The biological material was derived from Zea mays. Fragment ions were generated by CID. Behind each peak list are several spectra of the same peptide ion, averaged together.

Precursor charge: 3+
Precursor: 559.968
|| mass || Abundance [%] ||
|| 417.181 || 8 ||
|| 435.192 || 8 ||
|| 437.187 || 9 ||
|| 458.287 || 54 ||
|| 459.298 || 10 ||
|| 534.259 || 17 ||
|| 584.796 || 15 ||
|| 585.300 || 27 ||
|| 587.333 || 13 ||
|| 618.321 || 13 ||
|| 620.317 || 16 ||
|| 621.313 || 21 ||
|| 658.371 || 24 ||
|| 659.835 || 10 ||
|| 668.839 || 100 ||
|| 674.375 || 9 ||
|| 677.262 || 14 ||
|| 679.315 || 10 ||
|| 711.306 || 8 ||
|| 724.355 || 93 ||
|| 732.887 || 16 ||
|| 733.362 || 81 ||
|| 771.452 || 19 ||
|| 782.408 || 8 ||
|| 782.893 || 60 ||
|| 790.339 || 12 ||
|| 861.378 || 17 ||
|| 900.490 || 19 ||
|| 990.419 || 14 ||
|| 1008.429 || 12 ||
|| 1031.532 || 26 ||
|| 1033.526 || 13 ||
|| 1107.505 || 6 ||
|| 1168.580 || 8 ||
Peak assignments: {"y4": 458.287, "y5 +E": 587.333, "y6 +A": 658.371, "y7 +L": 771.452, "y8 +E": 900.490, "y9 +M": 1031.532, "y10 +H": 1168.580, "y10^2": 584.796, "y11^2 +A": 620.317, "y12^2 +P": 668.839, "y13^2 +E": 733.362, "y14^2 +V": 782.893, "y12-18^2": 659.835, "y13-18^2": 724.355, "int(EPAH)": 435.192, "int(PAHM)": 437.187, "int(PAHMEL)": 679.315, "y4 M+1": 459.298}
ID: IVEPAHMELAEPTIK - confident
Calculated monoisotopic mass: 1676.8807 Da
Share of listed intensity explained: 73%